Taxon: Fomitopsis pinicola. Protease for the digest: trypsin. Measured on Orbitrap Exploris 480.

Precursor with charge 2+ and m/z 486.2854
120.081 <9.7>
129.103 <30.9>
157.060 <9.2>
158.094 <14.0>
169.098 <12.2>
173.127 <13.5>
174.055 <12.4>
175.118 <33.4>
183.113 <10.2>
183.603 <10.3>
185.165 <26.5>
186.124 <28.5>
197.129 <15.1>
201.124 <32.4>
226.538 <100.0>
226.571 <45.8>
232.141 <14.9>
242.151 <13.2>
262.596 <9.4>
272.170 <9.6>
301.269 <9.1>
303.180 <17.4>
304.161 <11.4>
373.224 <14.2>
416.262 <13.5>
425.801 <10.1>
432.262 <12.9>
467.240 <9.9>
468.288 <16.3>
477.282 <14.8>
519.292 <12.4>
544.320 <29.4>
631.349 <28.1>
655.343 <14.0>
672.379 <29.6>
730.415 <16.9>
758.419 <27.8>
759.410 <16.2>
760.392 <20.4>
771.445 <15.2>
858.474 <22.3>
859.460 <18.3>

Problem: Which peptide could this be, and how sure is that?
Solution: LSVQQLGAR
Estimated probability: 0.99

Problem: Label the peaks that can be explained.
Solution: 175.118 [y1], 303.180 [y3], 416.262 [y4], 544.320 [y5], 672.379 [y6], 771.445 [y7], 858.474 [y8], 201.124 [b2], 158.094 [y1-NH3], 655.343 [y6-NH3], 183.113 [b2-H2O], 173.127 [a2], 477.282 [prec-H2O 2+], 242.151 [internal-LGA]